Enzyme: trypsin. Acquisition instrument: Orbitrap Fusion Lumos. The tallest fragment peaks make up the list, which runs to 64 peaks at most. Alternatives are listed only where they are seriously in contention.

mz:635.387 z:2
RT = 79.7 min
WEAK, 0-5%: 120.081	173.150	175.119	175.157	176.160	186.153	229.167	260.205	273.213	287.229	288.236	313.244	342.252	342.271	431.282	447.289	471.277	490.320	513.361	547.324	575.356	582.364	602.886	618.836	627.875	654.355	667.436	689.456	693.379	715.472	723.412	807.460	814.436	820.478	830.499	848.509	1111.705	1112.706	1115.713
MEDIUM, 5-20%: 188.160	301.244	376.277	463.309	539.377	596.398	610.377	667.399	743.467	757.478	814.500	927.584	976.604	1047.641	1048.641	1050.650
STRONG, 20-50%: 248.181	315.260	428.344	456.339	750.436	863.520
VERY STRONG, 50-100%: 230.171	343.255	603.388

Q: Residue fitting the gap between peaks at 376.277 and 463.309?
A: A residue mass of 87.032, that of serine (S), matches the observed gap of 87.032.

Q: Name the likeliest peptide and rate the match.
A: {"[TMT6plex]-IIM[Oxidation]GFSK[TMT6plex]": 0.99}

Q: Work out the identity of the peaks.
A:
ion	m/z
imm. F	120.08
tag ion	230.17
a1	315.26
b1	343.26
y1	376.28
a2	428.34
b2	456.34
y2	463.31
b3-CH4SO	539.38
b4-CH4SO	596.40
p-CH4SO^2	603.39
y3	610.38
y4	667.40
b5-CH4SO	743.47
y5-CH4SO	750.44
b5	807.46
y5	814.44
b6-CH4SO	830.50
y6-CH4SO	863.52
Further peaks fit a co-eluting peptide: [TMT6plex]-ILGPGLNK[TMT6plex] [z=2] - y2 490.32, b3 513.36, b5 667.44, y5 757.48, y6 814.50, y7 927.58